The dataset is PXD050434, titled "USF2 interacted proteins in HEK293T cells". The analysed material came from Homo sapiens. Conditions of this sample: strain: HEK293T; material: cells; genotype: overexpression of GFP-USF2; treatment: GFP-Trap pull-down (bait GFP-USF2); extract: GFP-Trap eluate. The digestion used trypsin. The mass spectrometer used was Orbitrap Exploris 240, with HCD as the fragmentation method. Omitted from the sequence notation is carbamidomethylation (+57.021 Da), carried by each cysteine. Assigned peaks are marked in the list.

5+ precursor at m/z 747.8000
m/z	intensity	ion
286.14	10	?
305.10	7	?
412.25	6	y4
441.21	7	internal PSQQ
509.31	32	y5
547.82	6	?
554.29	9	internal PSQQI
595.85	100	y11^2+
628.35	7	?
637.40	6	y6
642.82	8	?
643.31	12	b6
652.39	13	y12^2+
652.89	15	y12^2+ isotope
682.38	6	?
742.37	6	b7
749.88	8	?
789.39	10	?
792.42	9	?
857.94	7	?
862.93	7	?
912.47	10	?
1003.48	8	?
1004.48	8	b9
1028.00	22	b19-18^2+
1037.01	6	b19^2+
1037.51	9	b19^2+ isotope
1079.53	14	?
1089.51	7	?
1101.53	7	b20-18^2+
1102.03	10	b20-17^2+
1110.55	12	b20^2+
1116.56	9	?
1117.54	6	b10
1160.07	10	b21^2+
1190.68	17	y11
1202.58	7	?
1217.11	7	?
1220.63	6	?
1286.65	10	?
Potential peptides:
  GKDVNEVFDLLSDMHGTLTFVLIPSQQIKPPPAK (90%)
Modified residues: none; Calculated mass: 3733.9753 Da; Error: -3.1 ppm; Intensity explained: 66%; Bonds covered: 12 of 33; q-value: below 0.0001; Taxon: Homo sapiens; Measured neutral mass: 3733.964 Da; Order taken from the database: G1-E6, F8-D9, L11-T19, P24-I28, P31-K34